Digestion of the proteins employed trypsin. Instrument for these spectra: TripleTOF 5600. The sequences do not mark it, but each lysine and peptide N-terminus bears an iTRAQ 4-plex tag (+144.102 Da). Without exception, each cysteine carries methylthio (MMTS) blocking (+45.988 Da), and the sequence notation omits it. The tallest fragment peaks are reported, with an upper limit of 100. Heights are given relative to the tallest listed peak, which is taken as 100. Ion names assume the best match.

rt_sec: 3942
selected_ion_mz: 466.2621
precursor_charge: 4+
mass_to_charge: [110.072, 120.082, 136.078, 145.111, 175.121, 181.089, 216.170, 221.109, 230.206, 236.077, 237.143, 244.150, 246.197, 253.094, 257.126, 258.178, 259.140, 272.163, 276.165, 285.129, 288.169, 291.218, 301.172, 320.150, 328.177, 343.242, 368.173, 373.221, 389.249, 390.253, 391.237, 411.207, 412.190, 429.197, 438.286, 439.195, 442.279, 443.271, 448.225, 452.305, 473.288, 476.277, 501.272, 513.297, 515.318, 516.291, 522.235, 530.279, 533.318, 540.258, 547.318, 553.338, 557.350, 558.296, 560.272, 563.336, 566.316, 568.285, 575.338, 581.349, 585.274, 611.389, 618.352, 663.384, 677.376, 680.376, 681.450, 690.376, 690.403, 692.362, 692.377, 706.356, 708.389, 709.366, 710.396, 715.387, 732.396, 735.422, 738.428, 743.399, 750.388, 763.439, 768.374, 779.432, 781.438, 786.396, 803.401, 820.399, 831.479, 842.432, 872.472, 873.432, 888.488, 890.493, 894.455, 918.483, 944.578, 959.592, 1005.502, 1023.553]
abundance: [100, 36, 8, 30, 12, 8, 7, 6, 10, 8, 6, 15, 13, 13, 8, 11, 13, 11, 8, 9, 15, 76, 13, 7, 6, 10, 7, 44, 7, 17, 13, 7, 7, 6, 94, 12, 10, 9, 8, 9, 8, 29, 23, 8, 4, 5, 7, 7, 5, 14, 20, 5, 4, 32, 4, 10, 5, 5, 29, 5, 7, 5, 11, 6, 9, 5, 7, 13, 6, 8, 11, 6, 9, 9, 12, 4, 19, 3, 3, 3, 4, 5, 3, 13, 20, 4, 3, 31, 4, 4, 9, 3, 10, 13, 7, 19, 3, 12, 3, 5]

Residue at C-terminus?
Arginine, symbol R.

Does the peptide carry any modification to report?
Negative.

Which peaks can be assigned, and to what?
175.121 (y1 +R) | 276.165 (y2 +T) | 389.249 (y3 +L) | 476.277 (y4 +S) | 547.318 (y5 +A) | 618.352 (y6 +A) | 732.396 (y7 +N) | 831.479 (y8 +V) | 343.242 (b2 +VV) | 581.349 (b4 +HT) | 710.396 (b5 +E) | 781.438 (b6 +A) | 918.483 (b7 +H) | 516.291 (b8(2+) +L) | 259.140 (y2-NH3) | 301.172 (y6-NH3(2+)) | 715.387 (y7-NH3) | 563.336 (b4-H2O) | 692.377 (b5-H2O) | 452.305 (a3) | 890.493 (a7) | 257.126 (int. NAA) | 439.195 (int. HTEA) | 110.072 (immonium H)

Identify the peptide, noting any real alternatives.
- VVHTEAHLVNAASLTR | 0.99

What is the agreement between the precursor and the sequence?
The error is -5.3 ppm relative to the theoretical m/z of 466.2646.

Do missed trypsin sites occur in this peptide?
No missed cleavages.